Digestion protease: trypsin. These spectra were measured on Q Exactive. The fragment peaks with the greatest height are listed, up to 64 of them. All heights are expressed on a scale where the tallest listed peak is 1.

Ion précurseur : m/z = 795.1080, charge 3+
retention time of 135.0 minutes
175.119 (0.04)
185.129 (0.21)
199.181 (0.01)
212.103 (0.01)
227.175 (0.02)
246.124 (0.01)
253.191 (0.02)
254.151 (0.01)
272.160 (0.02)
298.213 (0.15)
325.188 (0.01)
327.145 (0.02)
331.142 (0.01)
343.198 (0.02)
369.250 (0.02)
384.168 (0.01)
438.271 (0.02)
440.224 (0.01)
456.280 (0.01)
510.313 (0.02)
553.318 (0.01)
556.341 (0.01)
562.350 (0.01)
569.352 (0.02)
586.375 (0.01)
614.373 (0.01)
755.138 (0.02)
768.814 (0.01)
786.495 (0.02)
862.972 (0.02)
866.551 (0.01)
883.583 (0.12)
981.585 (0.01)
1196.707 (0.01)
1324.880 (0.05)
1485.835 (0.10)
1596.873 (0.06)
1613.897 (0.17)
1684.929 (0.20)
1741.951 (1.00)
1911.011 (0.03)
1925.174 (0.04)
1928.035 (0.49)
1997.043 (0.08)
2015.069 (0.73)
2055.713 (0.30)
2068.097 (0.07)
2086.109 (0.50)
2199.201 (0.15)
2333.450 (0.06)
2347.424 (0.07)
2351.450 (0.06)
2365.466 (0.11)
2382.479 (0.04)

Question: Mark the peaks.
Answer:
y1 +R	175.119
y5	586.375
y8 +ALL	883.583
y14	1485.835
y15 +Q	1613.897
y16 +A	1684.929
y17 +G	1741.951
y18 +W	1928.035
y19 +S	2015.069
y20 +A	2086.109
y21 +L	2199.201
b2 +AL	185.129
b3 +L	298.213
b4 +A	369.250
b5 +S	456.280
y5-NH3	569.352
y8-NH3	866.551
y9-NH3	981.585
y15-NH3	1596.873
y17-NH3 2+	862.972
y18-NH3	1911.011
y19-H2O	1997.043
y20-H2O	2068.097
b5-H2O	438.271
LL-CO internal	199.181
LL internal	227.175
LAS-H2O internal	254.151
LAS internal	272.160
SWG internal	331.142

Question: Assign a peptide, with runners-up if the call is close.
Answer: ALLASWGAQDSATLDALLAALRR, high, 99%

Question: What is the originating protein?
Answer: Tumor necrosis factor receptor superfamily member 16 (Ngfr, P07174), residues 383 to 405.

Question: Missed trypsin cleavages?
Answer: missed=1; after R22.

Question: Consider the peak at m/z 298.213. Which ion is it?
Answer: Identity of m/z 298.213: b3 - the first 3 residues (ALL), charge 1+.